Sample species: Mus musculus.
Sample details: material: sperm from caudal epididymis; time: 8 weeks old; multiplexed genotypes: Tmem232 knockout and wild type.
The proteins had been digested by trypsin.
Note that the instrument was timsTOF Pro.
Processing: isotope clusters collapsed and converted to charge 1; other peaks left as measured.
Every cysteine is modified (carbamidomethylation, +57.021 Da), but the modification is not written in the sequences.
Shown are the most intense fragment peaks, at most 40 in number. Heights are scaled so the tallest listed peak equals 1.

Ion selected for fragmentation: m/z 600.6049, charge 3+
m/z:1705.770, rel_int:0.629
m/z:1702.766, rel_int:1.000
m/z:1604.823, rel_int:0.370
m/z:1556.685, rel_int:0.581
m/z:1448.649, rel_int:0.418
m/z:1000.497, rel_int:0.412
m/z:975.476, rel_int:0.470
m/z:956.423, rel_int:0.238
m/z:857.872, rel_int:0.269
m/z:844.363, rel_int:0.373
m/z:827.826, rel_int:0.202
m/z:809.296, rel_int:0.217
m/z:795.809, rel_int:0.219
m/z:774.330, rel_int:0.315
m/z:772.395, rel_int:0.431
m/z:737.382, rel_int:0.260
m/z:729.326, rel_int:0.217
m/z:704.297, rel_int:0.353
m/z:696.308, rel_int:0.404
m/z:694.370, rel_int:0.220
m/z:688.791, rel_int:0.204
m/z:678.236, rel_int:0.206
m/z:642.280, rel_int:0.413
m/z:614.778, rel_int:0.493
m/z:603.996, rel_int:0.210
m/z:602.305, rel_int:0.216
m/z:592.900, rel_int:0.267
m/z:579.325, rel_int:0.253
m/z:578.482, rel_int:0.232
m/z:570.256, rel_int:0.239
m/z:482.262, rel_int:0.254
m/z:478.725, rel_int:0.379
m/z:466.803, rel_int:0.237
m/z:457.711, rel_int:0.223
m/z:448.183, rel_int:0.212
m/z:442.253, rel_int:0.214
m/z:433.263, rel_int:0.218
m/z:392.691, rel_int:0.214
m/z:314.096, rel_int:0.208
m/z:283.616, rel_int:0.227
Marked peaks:
1702.766 y14
642.280 y5
478.725 b8²⁺
844.363 y7
482.262 y4
Top candidate: PFERPEAEAMCTSFK
Match probability: 60%
Precursor neutral mass: 1798.793 Da